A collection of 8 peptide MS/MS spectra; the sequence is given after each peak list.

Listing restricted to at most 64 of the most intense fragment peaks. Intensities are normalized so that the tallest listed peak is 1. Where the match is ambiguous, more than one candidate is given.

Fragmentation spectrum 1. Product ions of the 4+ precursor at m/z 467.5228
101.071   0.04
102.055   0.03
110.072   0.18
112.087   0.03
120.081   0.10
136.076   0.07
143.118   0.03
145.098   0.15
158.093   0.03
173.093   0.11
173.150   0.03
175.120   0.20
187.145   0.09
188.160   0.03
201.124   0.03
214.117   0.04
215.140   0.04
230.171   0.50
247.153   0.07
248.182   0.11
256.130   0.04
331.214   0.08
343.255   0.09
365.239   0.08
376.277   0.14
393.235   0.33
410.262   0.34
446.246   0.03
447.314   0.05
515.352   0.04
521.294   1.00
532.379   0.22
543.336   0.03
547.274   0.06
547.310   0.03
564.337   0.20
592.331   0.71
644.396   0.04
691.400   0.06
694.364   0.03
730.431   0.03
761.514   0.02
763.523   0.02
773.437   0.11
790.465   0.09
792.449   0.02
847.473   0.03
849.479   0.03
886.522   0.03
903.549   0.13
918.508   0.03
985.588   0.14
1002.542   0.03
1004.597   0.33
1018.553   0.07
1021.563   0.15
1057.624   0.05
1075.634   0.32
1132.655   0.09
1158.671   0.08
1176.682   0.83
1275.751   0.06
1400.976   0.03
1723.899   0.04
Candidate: (tmt)-YQAVTATLEEK(tmt)R (high)
Precursor error: +0.2 ppm
Intensity explained: 74%
Precursor neutral mass: 1866.062 Da
Stretches of unproven order: none
Peak identities: 101.071 (imm(Q)), 102.055 (imm(E)), 112.087 (imm(R-17)), 136.076 (imm(Y)), 145.098 (int(TA-28)), 158.093 (y1-17), 173.093 (int(TA)), 175.120 (y1), 187.145 (int(TL-28)), 201.124 (int(VT)), 215.140 (int(TL)), 230.171 (intact tag), 331.214 (y3^2), 365.239 (a1), 393.235 (b1), 515.352 (y2-17), 521.294 (b2), 532.379 (y2), 564.337 (a3), 592.331 (b3), 644.396 (y3-17), 691.400 (b4), 773.437 (y4-17), 790.465 (y4), 792.449 (b5), 886.522 (y5-17), 903.549 (y5), 1004.597 (y6), 1057.624 (y7-18), 1075.634 (y7), 1158.671 (y8-18), 1176.682 (y8), 1275.751 (y9)

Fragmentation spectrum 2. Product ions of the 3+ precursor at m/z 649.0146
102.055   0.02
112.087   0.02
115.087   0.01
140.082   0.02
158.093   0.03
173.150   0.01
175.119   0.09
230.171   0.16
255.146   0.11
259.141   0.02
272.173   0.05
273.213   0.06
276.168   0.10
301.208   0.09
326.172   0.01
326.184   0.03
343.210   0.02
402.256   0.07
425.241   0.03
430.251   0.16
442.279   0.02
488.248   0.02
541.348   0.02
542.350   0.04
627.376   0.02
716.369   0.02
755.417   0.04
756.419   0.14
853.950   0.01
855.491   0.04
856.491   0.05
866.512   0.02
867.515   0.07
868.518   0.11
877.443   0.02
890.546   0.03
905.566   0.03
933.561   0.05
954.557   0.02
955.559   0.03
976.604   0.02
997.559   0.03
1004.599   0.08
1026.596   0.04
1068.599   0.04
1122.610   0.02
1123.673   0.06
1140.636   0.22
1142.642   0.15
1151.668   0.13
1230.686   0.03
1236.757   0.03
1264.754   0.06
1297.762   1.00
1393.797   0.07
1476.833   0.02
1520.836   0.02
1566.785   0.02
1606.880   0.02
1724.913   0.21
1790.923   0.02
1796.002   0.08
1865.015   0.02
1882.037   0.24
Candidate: (tmt)-MK(tmt)SQAFIEM(ox)ETR (fairly high)
Precursor error: +0.3 ppm
Intensity explained: 23%
Species: Homo sapiens
Precursor neutral mass: 1944.022 Da
Stretches of unproven order: M1-Q4, M9-E10
Peak identities: 102.055 (imm(E)), 112.087 (imm(R-17)), 158.093 (y1-17), 175.119 (y1), 230.171 (intact tag), 259.141 (y2-17), 276.168 (y2), 488.248 (y4-64), 877.443 (y7-64), 905.566 (a4), 933.561 (b4), 976.604 (a5), 1004.599 (b5), 1123.673 (a6), 1151.668 (b6), 1236.757 (a7), 1264.754 (b7), 1393.797 (b8), 1476.833 (b9-64), 1520.836 (y11-64)

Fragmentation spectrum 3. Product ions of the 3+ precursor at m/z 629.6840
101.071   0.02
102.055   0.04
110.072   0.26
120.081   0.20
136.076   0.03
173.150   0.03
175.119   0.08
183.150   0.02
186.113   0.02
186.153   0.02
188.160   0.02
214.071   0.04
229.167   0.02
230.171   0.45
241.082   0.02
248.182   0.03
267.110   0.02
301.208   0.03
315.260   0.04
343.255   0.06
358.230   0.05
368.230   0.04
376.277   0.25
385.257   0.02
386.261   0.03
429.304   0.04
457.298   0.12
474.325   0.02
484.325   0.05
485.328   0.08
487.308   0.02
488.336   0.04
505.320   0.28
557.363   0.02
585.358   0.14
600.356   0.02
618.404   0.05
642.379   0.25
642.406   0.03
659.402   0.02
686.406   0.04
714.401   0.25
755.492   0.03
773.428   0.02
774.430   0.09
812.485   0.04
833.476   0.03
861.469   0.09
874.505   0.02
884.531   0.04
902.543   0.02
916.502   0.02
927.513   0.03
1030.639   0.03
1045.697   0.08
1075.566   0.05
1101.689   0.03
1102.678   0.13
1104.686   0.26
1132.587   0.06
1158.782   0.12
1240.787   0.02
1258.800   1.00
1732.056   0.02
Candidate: (tmt)-AGVQEFVDGLHEK(tmt) (high)
Precursor error: -0.1 ppm
Intensity explained: 50%
Species: Homo sapiens
Precursor neutral mass: 1886.030 Da
Stretches of unproven order: none
Peak identities: 101.071 (imm(Q)), 102.055 (imm(E)), 110.072 (imm(H)), 120.081 (imm(F)), 230.171 (intact tag), 301.208 (b1), 358.230 (b2), 376.277 (y1), 429.304 (a3), 457.298 (b3), 487.308 (y2-18), 505.320 (y2), 557.363 (a4), 585.358 (b4), 642.379 (y3), 686.406 (a5), 714.401 (b5), 812.485 (y5), 833.476 (a6), 861.469 (b6), 927.513 (y6), 1075.566 (b8), 1132.587 (b9)

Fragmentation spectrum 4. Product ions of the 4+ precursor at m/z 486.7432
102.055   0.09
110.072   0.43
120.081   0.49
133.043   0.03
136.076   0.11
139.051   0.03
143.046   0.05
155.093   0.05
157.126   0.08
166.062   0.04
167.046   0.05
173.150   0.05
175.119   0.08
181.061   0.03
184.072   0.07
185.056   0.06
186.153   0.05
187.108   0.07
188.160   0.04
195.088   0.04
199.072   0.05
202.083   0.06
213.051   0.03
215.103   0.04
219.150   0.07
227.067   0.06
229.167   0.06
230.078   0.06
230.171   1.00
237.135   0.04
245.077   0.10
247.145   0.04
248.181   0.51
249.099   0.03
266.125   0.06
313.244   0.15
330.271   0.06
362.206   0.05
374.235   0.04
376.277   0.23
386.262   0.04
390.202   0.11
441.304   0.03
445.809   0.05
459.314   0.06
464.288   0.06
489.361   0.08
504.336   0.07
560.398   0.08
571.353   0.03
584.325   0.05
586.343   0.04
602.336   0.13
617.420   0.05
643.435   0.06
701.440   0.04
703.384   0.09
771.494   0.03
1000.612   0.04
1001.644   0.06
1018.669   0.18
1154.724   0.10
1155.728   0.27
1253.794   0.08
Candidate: (tmt)-C(cam)YSC(cam)GEFGHIQK(tmt) (fairly high)
Precursor error: +0.1 ppm
Intensity explained: 41%
Species: Homo sapiens
Precursor neutral mass: 1942.944 Da
Stretches of unproven order: Y2-H9
Peak identities: 102.055 (imm(E)), 110.072 (imm(H)), 120.081 (imm(F)), 133.043 (imm(C(cam))), 136.076 (imm(Y)), 230.171 (intact tag), 362.206 (a1), 376.277 (y1), 390.202 (b1), 504.336 (y2), 617.420 (y3)

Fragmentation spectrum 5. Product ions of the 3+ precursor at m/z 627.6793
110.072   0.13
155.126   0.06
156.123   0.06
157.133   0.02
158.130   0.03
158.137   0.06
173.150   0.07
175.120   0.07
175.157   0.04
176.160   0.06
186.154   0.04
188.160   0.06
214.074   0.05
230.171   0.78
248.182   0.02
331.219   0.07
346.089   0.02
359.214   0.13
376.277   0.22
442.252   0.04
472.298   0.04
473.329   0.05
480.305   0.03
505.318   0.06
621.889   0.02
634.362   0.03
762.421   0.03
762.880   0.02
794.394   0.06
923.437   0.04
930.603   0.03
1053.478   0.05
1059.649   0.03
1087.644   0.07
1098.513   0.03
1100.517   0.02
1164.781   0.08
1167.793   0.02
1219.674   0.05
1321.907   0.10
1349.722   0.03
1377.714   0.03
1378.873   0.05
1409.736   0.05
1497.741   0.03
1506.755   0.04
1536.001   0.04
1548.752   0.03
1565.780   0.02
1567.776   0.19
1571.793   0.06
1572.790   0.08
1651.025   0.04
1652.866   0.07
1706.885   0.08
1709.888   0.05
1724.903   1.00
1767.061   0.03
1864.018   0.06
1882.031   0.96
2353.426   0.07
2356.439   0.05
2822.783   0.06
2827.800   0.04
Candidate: (tmt)-ELK(tmt)EEC(cam)EEK(tmt) (fairly high)
Precursor error: -0.5 ppm
Intensity explained: 26%
Species: Homo sapiens
Precursor neutral mass: 1880.016 Da
Stretches of unproven order: K3-E4
Peak identities: 230.171 (intact tag), 331.219 (a1), 359.214 (b1), 376.277 (y1), 472.298 (b2), 505.318 (y2), 634.362 (y3), 794.394 (y4), 923.437 (y5), 1059.649 (a5), 1087.644 (b5), 1409.736 (y7)

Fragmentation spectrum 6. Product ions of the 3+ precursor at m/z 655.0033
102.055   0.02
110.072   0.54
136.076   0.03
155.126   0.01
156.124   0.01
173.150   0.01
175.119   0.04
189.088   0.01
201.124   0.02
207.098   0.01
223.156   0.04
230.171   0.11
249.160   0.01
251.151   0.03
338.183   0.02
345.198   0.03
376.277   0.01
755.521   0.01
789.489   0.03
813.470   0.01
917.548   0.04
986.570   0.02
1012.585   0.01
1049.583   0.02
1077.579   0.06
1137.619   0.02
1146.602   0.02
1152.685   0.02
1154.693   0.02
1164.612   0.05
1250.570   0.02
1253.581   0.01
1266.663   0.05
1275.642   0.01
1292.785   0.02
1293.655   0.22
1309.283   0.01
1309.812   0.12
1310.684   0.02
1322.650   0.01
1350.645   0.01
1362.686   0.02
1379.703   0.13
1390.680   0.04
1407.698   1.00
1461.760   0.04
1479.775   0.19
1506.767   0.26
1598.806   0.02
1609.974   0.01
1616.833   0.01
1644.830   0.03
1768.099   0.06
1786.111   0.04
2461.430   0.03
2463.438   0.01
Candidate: (tmt)-DSK(tmt)QC(cam)SENVHIST (high)
Precursor error: -0.1 ppm
Intensity explained: 74%
Species: Homo sapiens
Precursor neutral mass: 1961.988 Da
Stretches of unproven order: S2-K3, H10-I11, S12-T13
Peak identities: 102.055 (y1-18), 110.072 (imm(H)), 189.088 (y2-18), 201.124 (int(IS)), 207.098 (y2), 223.156 (int(HI-28)), 230.171 (intact tag), 251.151 (int(HI)), 338.183 (int(HIS)), 345.198 (b1), 789.489 (b3), 917.548 (b4), 1049.583 (a5), 1077.579 (b5), 1146.602 (b6-18), 1164.612 (b6), 1275.642 (b7-18), 1293.655 (b7), 1379.703 (a8), 1390.680 (b8-17), 1407.698 (b8), 1506.767 (b9)

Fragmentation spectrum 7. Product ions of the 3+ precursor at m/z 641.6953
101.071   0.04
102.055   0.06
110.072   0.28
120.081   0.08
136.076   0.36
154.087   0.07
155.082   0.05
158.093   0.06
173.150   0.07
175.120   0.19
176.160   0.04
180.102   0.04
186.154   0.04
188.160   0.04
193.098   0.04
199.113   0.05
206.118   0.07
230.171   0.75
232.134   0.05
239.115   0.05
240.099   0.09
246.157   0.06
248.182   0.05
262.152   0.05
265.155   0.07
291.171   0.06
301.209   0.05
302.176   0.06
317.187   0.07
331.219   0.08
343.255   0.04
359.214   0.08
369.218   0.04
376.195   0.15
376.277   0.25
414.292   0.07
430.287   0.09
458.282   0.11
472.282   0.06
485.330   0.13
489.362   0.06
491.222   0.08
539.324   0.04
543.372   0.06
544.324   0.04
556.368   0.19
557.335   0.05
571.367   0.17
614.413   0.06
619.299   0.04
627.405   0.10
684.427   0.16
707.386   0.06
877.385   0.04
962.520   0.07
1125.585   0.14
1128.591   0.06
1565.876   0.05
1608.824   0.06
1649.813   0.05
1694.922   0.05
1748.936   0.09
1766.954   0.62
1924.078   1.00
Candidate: (tmt)-EMEEEAEK(tmt)LK(tmt) (fairly high)
Precursor error: +0.1 ppm
Intensity explained: 18%
Precursor neutral mass: 1922.064 Da
Stretches of unproven order: M2-E3, A6-K8
Peak identities: 102.055 (imm(E)), 230.171 (intact tag), 331.219 (a1), 359.214 (b1), 376.277 (y1), 489.362 (y2), 619.299 (b3), 877.385 (b5)

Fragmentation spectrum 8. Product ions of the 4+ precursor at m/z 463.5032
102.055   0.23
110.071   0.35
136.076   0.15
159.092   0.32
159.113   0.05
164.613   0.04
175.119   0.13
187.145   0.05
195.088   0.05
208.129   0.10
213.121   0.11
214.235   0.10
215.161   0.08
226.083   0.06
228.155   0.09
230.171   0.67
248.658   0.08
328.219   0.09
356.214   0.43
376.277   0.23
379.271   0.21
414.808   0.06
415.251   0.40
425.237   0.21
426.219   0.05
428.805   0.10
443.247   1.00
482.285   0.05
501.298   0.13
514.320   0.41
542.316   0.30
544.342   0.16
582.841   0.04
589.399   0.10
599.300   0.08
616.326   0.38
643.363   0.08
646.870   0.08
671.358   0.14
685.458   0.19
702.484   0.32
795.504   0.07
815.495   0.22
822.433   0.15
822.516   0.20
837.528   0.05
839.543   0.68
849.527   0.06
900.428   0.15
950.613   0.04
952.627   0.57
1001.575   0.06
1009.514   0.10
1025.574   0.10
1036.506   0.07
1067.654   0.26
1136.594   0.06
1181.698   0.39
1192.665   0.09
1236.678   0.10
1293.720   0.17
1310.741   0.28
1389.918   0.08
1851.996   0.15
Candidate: (tmt)-RDDAYWPEGK(tmt)R (fairly high)
Precursor error: -0.2 ppm
Intensity explained: 21%
Species: Homo sapiens
Precursor neutral mass: 1849.984 Da
Stretches of unproven order: R1-D2, A4-Y5, P7-E8, G9-K10
Peak identities: 102.055 (imm(E)), 136.076 (imm(Y)), 159.092 (imm(W)), 175.119 (y1), 230.171 (intact tag), 501.298 (b2), 589.399 (y3), 599.300 (b3-17), 616.326 (b3), 815.495 (y5), 1001.575 (y6), 1036.506 (b6)

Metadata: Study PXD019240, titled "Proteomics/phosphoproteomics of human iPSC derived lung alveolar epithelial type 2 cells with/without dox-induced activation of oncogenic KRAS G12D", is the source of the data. organism=Homo sapiens. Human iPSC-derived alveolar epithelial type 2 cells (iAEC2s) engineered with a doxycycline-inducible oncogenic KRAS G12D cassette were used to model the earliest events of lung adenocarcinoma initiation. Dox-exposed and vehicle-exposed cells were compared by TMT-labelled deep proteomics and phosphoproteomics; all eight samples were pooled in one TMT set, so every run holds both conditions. Cleavage enzyme: trypsin. Instrument: Q Exactive HF-X. Where isotope peaks gave a fragment's charge, it was converted to its singly charged m/z.